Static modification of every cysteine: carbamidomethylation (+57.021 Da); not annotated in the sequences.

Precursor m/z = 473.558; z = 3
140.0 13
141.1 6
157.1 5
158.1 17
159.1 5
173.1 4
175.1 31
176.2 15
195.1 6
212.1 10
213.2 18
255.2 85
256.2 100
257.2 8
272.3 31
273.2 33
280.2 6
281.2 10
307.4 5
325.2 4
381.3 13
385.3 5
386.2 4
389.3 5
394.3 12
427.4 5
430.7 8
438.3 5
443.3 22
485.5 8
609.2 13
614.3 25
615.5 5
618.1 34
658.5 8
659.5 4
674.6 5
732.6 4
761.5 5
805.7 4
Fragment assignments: {"158.1": "y1-17", "175.1": "y1", "381.3": "y5^2+", "394.3": "b7-18^2+", "485.5": "y3", "609.2": "y9-18^2+ or y9-17^2+", "614.3": "y4", "615.5": "y4 M+1", "618.1": "y9^2+", "658.5": "b6", "659.5": "b6 M+1", "674.6": "y10^2+", "761.5": "y5", "805.7": "b7"}
Top candidate: ALKDETFEM[Oxidation]YR
Est. probability: 99%
Modified residues: oxidation on M9 | Share of listed intensity explained: 30% | Backbone bonds with an ion: 6 of 10 | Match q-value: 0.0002 | Source protein: Cell wall-associated protease (wprA, P54423) | Position in protein: 96-106 | Protein's organism: Bacillus subtilis | Neutral mass: 1417.652 Da | Residues whose order the peaks leave open: K3-T6, M9-Y10

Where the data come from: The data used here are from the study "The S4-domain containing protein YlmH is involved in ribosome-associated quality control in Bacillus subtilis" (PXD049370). The sample originates from Bacillus subtilis subsp. subtilis str. 168. Conditions of this sample: strain: 168; material: cells; medium: LB; extract: anti-FLAG affinity pull-down, in-gel tryptic digest. The digest was prepared with trypsin. The peptides were measured on Q Exactive Plus. Expect fragment mass errors of up to 0.5 m/z.